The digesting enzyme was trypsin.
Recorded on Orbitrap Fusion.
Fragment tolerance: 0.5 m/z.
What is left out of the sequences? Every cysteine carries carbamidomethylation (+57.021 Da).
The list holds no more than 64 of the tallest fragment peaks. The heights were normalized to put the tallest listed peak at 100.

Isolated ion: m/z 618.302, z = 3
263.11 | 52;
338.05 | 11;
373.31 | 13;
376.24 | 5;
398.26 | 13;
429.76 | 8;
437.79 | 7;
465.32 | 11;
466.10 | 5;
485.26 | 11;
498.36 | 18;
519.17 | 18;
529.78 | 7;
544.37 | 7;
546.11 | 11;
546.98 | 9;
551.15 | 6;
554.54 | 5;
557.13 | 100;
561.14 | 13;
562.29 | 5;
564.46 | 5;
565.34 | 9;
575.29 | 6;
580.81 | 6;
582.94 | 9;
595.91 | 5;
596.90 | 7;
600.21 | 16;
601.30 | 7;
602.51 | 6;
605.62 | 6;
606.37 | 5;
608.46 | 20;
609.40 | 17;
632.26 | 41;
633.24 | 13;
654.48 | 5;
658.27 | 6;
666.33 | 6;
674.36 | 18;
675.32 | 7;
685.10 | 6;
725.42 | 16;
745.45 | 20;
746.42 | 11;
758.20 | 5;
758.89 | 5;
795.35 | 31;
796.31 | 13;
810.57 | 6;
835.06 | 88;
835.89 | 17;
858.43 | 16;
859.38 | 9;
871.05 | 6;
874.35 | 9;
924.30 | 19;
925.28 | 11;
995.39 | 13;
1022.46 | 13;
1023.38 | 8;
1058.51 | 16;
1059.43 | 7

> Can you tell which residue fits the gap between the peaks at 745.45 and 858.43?
A gap of 112.98 fits leucine or isoleucine (L/I), residue mass 113.08.

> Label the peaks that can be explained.
mz,ion
338.05,y2 +YR
485.26,y3 +M(+15.99)
632.26,y4 +F
795.35,y5 +Y
398.26,y5^2+
924.30,y6 +E
995.39,y7 +A
498.36,y7^2+
654.48,y11^2+
835.06,y14^2+ +PYT
674.36,b7
745.45,b8 +A
373.31,b8^2+
858.43,b9 +I
429.76,b9^2+
465.32,b10^2+ +A
1058.51,b11 +E
529.78,b11^2+
575.29,a6
633.24,y4 M+1
675.32,b7 M+1
746.42,b8 M+1
796.31,y5 M+1
859.38,b9 M+1
925.28,y6 M+1
1059.43,b11 M+1

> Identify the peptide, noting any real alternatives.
{"LAPYTGAAIAEYFM(+15.99)YR": "99%"}

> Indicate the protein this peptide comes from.
ATP synthase subunit alpha, chloroplastic (atpA, A0A097A024), residues 239 to 254 (other genes whose proteins hold it: 7).